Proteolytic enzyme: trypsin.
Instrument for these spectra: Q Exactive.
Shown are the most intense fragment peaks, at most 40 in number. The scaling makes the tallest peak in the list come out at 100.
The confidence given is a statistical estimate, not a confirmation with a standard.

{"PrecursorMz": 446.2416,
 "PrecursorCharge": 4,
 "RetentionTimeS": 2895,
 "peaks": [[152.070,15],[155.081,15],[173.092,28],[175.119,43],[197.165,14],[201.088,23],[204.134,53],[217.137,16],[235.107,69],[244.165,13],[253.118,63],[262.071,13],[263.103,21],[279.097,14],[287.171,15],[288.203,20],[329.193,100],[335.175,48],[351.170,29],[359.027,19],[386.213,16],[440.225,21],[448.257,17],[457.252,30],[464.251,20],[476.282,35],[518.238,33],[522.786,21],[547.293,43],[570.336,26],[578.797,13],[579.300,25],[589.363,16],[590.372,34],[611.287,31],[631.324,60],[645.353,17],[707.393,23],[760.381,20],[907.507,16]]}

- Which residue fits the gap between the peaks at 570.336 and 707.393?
  The spacing of 137.057 matches histidine (H), whose residue mass is 137.059.

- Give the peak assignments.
  y1 +R	175.119
y3 +PG	329.193
y4 +Q	457.252
y5 +L	570.336
y6 +H	707.393
y8 +SL	907.507
y9(2+) +H	522.786
y4-17	440.225
y10-17(2+)	578.797

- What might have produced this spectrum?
  * KLGFYEHSLHLQPGR [99%]

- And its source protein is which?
  Inter-alpha-trypsin inhibitor heavy chain H2 (LOC106576198, A0A1S3N022), residues 181 to 195.

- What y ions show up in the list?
  y1, y3, y4, y5, y6, y8 and y9.